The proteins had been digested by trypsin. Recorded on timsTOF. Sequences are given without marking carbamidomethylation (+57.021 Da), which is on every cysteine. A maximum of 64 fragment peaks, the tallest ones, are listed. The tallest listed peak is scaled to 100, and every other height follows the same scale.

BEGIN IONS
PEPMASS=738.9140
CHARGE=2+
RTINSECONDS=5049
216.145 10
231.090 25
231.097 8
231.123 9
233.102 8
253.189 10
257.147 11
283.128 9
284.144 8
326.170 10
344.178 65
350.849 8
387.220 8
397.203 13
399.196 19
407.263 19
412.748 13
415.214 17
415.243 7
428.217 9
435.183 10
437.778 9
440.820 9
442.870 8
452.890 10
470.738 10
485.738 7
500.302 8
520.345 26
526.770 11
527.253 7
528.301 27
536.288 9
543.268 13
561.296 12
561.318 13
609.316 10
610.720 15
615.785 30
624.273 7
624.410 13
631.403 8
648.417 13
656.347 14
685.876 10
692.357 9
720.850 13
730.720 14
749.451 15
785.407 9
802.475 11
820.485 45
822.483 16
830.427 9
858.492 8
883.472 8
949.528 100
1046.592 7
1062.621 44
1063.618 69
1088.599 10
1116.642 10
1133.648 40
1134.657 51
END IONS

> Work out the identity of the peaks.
[(407.263, "y3"), (520.345, "y4"), (749.451, "y6"), (820.485, "y7"), (949.528, "y8"), (1062.621, "y9"), (1133.648, "y10"), (231.097, "b2"), (344.178, "b3"), (415.214, "b4"), (528.301, "b5"), (802.475, "y7-H2O"), (1116.642, "y10-NH3"), (326.170, "b3-H2O"), (397.203, "b4-H2O"), (387.220, "a4"), (500.302, "a5"), (1134.657, "y10+i")]

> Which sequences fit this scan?
TEIALEATQLFLK
Confidence in the match: confident, 99%

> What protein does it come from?
DEP domain-containing protein 7 (DEPDC7, E1BIJ1), residues 336 to 348.

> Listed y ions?
y3, y4, y6, y7, y8, y9 and y10.

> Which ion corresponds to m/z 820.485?
The identity of the m/z 820.485 peak is y7: the last 7 residues (ATQLFLK), charge 1+.

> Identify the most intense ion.
That's y8 at m/z 949.528, in other words the last 8 residues (EATQLFLK), charge 1+.